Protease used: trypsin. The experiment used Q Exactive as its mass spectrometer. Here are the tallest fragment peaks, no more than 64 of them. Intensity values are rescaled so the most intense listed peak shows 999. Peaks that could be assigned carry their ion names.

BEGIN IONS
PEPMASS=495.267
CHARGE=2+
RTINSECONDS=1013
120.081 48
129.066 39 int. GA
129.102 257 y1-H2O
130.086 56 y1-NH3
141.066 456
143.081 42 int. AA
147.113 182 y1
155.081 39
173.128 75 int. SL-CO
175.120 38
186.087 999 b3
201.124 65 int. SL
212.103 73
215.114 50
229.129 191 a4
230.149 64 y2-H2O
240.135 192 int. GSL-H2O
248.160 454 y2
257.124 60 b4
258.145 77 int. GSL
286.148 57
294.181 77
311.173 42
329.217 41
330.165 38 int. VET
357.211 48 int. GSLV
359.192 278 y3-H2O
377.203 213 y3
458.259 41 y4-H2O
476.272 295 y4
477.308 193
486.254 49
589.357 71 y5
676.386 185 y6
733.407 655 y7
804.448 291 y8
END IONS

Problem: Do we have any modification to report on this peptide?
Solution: Modifications to report: none.

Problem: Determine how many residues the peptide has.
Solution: Residues: 11.

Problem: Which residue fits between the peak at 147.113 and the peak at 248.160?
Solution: Between the peaks lies a gap of 101.047, matching threonine (T), for which the residue mass is 101.048.

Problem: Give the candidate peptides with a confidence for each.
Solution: GGAAGSLVETK
Assignment confidence: 99%
Alternative assignments: -

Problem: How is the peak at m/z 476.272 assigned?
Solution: Ion: y4. m/z: 476.272. Corresponds to the last 4 residues (VETK), charge 1+.